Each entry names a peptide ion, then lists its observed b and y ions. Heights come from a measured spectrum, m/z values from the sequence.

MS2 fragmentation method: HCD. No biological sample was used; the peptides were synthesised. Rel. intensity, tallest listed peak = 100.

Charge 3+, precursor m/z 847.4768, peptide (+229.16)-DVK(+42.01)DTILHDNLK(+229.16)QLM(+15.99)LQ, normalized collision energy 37
147.076 24 y1
260.160 16 y2
307.689 12 b3^2+
345.197 92 b1
365.203 11 b4^2+
407.196 11 y3
415.727 33 b5^2+
444.266 55 b2
472.269 6 b6^2+
597.340 22 b8^2+
614.371 29 b3
616.865 25 y8^2+
654.854 58 b9^2+
674.379 91 y9^2+
711.875 38 b10^2+
729.398 94 b4
742.908 8 y10^2+
768.417 17 b11^2+
799.450 100 y11^2+
830.446 100 b5
943.530 82 b6
947.046 13 b12^2+
1005.596 13 y6
1011.075 11 b13^2+
1056.614 86 b7
1067.617 8 b14^2+
1232.723 13 y8
1347.750 8 y9

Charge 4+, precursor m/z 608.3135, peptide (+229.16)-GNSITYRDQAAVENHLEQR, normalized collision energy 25
303.178 67 y2
398.707 67 y6^2+
432.220 33 y3
545.304 67 y4
629.317 67 b15^3+
703.865 67 b11^2+
710.026 100 b17^3+
753.399 33 b12^2+
817.920 67 b13^2+
874.942 67 b14^2+

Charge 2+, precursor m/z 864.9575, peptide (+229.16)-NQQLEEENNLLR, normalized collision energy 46
175.119 100 y1
288.203 12 y2
344.213 78 b1
401.287 9 y3
472.272 60 b2
515.330 7 y4
600.330 87 b3
629.373 17 y5
713.414 31 b4
758.416 13 y6
842.457 35 b5
887.458 9 y7
971.500 16 b6
1016.501 5 y8
1100.542 8 b7
1129.585 3 y9
1214.585 3 b8

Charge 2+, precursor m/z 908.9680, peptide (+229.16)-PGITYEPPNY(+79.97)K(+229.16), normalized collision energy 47
327.223 3 b1
376.276 36 y1
384.244 100 b2
497.328 59 b3
598.376 49 b4
619.305 18 y2
733.348 7 y3
761.440 18 b5
830.401 31 y4
890.482 14 b6
927.454 25 y5

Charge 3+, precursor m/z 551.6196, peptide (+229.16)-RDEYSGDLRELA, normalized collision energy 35
193.639 1 b1^2+
203.139 4 y2
251.153 18 b2^2+
315.674 19 b3^2+
397.206 4 b4^2+
440.722 3 b5^2+
469.232 4 b6^2+
488.283 3 y4
501.298 1 b2
526.746 100 b7^2+
583.288 7 b8^2+
601.367 51 y5
716.394 4 y6
773.415 10 y7
860.447 11 y8
1023.511 7 y9
1152.553 3 y10

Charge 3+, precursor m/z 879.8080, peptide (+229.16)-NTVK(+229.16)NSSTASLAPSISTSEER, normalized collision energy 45
175.119 100 y1
304.162 46 y2
344.213 42 b1
433.204 7 y3
445.261 48 b2
451.297 11 b4^2+
508.319 16 b5^2+
520.236 12 y4
544.329 26 b3
551.835 22 b6^2+
595.351 35 b7^2+
621.284 11 y5
645.875 42 b8^2+
681.393 42 b9^2+
708.316 25 y6
724.909 47 b10^2+
781.451 8 b11^2+
816.970 7 b12^2+
821.400 11 y7
908.432 21 y8
1005.485 54 y9
1015.630 6 b5
1076.522 25 y10
1189.606 9 y11
1276.638 14 y12
1347.675 8 y13

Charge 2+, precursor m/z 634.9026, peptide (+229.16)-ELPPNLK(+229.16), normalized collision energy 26
350.731 1 y4^2+
359.213 38 b1
376.276 13 y1
399.258 24 y5^2+
455.800 1 y6^2+
472.297 87 b2
489.360 4 y2
569.350 7 b3
700.456 14 y4
780.445 3 b5
797.508 100 y5
893.529 5 b6
910.592 18 y6

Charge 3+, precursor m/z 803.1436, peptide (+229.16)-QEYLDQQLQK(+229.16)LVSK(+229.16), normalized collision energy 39
358.229 70 b1
376.276 53 y1
463.308 100 y2
487.271 85 b2
516.863 27 y5^2+
562.376 70 y3
580.892 34 y6^2+
637.434 26 y7^2+
650.335 64 b3
675.460 63 y4
701.463 17 y8^2+
763.419 40 b4
765.493 71 y9^2+
823.006 18 y10^2+
866.985 40 b10^2+
878.446 98 b5
923.527 27 b11^2+
961.080 16 y12^2+
973.062 16 b12^2+
1006.504 23 b6
1016.578 8 b13^2+
1025.601 17 y13^2+
1032.718 17 y5
1134.563 23 b7
1160.777 12 y6
1247.647 10 b8
1273.861 5 y7
1375.706 6 b9

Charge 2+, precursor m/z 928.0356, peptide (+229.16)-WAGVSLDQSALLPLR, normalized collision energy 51
175.119 100 y1
288.203 6 y2
385.256 36 y3
416.250 74 b1
487.287 46 b2
498.340 9 y4
544.308 88 b3
611.424 4 y5
643.377 56 b4
682.461 3 y6
730.409 50 b5
769.493 2 y7
843.493 7 b6
897.552 13 y8
958.520 27 b7
1086.578 5 b8
1173.610 2 b9

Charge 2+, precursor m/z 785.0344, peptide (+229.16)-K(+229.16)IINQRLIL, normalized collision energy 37
245.186 7 y2
464.323 16 b4^2+
528.352 26 b5^2+
587.428 53 b1
606.403 100 b6^2+
642.430 19 y5
662.945 42 b7^2+
700.512 18 b2
719.487 44 b8^2+
756.473 19 y6
813.596 18 b3
869.557 19 y7
927.639 12 b4
982.641 28 y8
1055.698 9 b5

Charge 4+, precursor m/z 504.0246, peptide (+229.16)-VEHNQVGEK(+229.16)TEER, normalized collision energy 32
175.119 10 y1
298.174 27 b3^2+
304.162 18 y2
329.239 2 b1
355.195 37 b4^2+
419.224 45 b5^2+
446.258 12 y5^2+
458.281 31 b2
468.759 10 b6^2+
510.780 4 y6^2+
519.272 2 y11^3+
534.252 4 y4
539.291 100 y7^2+
570.646 6 b11^3+
588.825 63 y8^2+
595.340 25 b3
613.660 4 b12^3+
652.854 27 y9^2+
709.383 10 b4
709.875 25 y10^2+

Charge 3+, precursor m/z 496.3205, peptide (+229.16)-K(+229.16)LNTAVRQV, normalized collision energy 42
118.086 8 y1
246.145 5 y2
294.218 30 b1^2+
350.760 13 b2^2+
402.246 8 y3
407.781 41 b3^2+
458.305 70 b4^2+
493.824 100 b5^2+
501.314 8 y4
543.358 37 b6^2+
572.352 11 y5
587.428 5 b1
621.408 4 b7^2+
673.399 13 y6
787.442 9 y7
900.526 12 y8
986.640 3 b5

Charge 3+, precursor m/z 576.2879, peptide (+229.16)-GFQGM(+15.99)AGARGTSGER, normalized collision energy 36
175.119 100 y1
287.192 9 b1
304.162 1 y2
361.183 7 y3
381.696 2 y7^2+
417.215 8 y8^2+
434.260 18 b2
445.726 13 y9^2+
448.215 16 y4
481.244 35 y10^2+
561.290 6 b9^2+
562.319 18 b3
583.273 4 y12^2+
606.284 53 y6
619.340 61 b4
640.324 4 b11^2+
647.302 2 y13^2+
683.840 4 b12^2+
712.351 9 b13^2+
720.836 2 y14^2+
766.376 9 b5
776.872 26 b14^2+
837.413 2 b6
894.434 4 b7
965.471 2 b8

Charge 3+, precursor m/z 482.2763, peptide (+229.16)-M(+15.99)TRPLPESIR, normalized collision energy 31
175.119 92 y1
288.203 4 y2
301.169 29 y5^2+
317.681 47 b3^2+
375.235 34 y3
377.206 7 b1
406.237 4 y7^2+
422.749 11 b5^2+
471.276 2 b6^2+
478.253 5 b2
484.288 100 y8^2+
534.812 26 y9^2+
535.797 30 b7^2+
579.313 41 b8^2+
601.330 91 y5
635.855 19 b9^2+
714.414 4 y6
811.467 59 y7
1157.619 2 b8